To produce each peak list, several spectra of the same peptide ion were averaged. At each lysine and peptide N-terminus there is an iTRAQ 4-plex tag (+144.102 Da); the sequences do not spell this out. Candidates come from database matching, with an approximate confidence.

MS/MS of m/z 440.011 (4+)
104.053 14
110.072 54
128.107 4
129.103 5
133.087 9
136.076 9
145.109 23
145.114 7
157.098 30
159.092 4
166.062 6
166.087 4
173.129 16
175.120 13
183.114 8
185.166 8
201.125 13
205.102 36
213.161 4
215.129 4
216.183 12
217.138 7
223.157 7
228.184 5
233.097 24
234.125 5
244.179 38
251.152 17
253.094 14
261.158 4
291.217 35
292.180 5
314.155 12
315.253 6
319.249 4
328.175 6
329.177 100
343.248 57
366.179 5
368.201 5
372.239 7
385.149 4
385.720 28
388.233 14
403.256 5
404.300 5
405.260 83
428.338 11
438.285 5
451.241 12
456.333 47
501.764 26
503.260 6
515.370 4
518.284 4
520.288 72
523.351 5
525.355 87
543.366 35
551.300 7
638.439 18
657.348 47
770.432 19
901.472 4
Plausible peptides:
1. VVLSLVTMLHDNK, 0.99
Modifications: only the fixed ones; Theoretical neutral mass: 1756.0161 Da; Bond coverage: 12 of 12; Organism: Plasmodium falciparum
Identified fragments:
104.053 14 M immonium
110.072 54 H immonium
128.107 4 ?
129.103 5 ?
133.087 9 ?
136.076 9 ?
145.109 23 intact tag
145.114 7 ?
157.098 30 ?
159.092 4 ?
166.062 6 ?
166.087 4 ?
173.129 16 internal LS-CO
175.120 13 ?
183.114 8 internal LS-H2O
185.166 8 internal VL-CO
201.125 13 internal LS
205.102 36 internal TM-CO
213.161 4 internal VL
215.129 4 ?
216.183 12 a1
217.138 7 ?
223.157 7 internal LH-CO
228.184 5 ?
233.097 24 internal TM
234.125 5 ?
244.179 38 b1
251.152 17 internal LH
253.094 14 internal HD
261.158 4 ?
291.217 35 y1
292.180 5 ?
314.155 12 ?
315.253 6 a2
319.249 4 ?
328.175 6 ?
329.177 100 y4 2+
343.248 57 b2
366.179 5 internal LHD
368.201 5 ?
372.239 7 ?
385.149 4 ?
385.720 28 y5 2+
388.233 14 y2-NH3
403.256 5 ?
404.300 5 ?
405.260 83 y2
428.338 11 a3
438.285 5 ?
451.241 12 y6 2+
456.333 47 b3
501.764 26 y7 2+
503.260 6 y3-NH3
515.370 4 a4
518.284 4 ?
520.288 72 y3
523.351 5 ?
525.355 87 b4-H2O
543.366 35 b4
551.300 7 y8 2+
638.439 18 b5-H2O
657.348 47 y4
770.432 19 y5
901.472 4 y6

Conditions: The sample was obtained from Plasmodium falciparum. The spectra were recorded with HCD fragmentation.